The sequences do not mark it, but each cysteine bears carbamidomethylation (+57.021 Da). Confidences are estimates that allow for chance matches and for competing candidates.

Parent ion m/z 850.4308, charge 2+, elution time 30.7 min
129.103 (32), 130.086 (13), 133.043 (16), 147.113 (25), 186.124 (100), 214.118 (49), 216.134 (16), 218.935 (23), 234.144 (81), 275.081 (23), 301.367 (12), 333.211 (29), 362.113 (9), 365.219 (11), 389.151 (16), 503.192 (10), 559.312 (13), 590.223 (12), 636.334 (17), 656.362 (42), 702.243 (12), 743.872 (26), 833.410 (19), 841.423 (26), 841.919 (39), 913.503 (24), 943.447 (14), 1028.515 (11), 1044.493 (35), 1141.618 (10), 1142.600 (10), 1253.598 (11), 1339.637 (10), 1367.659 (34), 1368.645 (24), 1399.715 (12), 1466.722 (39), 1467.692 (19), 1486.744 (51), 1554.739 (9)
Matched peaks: 147.113 y(1), 234.144 y(2), 333.211 y(3), 559.312 y(5), 656.362 y(6), 913.503 y(8), 1141.618 y(10), 1399.715 y(12), 1486.744 y(13), 743.872 y(13) 2+, 214.118 b(2), 943.447 b(8), 1044.493 b(9), 1367.659 b(12), 1466.722 b(13), 129.103 y(1)-H2O, 130.086 y(1)-NH3, 216.134 y(2)-H2O, 186.124 a(2), 841.423 p-H2O 2+, 841.919 p-NH3 2+
Suggested sequence: NVSEELDRTPPEVSK
Reliability: 0.99
Chemical formula: C71H118N20O28 | Calculated monoisotopic mass: 1698.8424 Da | Share of listed intensity explained: 72% | Bonds covered: 10 of 14 | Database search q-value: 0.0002 | From protein: Splicing factor 3B subunit 3 (SF3B3, Q15393) | Location: 1192-1206

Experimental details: Sample from Homo sapiens. Proteins were cut into peptides with trypsin. These are HCD spectra acquired on Q Exactive HF.